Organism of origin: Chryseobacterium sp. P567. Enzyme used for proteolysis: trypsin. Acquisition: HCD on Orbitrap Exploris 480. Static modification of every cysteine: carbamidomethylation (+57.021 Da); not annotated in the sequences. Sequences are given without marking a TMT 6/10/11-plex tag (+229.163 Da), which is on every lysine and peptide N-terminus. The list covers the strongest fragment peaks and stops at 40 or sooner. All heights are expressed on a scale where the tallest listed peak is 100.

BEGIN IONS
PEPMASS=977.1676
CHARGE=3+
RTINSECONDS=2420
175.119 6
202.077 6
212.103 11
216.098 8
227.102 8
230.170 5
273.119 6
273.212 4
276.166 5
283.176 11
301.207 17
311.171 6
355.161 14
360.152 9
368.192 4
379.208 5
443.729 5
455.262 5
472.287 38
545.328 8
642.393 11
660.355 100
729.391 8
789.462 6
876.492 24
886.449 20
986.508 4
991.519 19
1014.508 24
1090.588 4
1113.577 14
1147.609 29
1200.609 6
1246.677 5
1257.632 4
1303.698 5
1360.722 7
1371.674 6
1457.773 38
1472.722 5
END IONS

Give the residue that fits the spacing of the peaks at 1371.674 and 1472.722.
Observed 101.048, residue mass 101.048, matched to threonine (T).

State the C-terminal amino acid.
Arginine, symbol R.

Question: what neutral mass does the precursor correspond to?
2928.481 Da, which is the difference m/z − 1.00728 multiplied by 3.

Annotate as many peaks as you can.
y1: 175.119
y2: 276.166
y4: 472.287
y6: 642.393
y7: 789.462
y8: 876.492
y9: 991.519
y10: 1090.588
y11: 1147.609
y12: 1246.677
y13: 1303.698
y14: 1360.722
y15: 1457.773
y15++: 729.391
b1: 301.207
b3: 545.328
b4: 660.355
b6: 886.449
b7: 1014.508
b8: 1113.577
b9: 1200.609
b10: 1257.632
b11: 1371.674
b12: 1472.722
y4-NH3: 455.262
a1: 273.212
a7: 986.508
int(PGG): 212.103
int(NT): 216.098
int(PE): 227.102
int(GNT): 273.119
int(PGGV): 311.171
int(PEQ): 355.161
int(PFD): 360.152
int(PGGVG): 368.192
whole tag: 230.170

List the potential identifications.
APFDPEQVSGNTPGGVGVDSFGLPVTR
Chance of being right: 0.99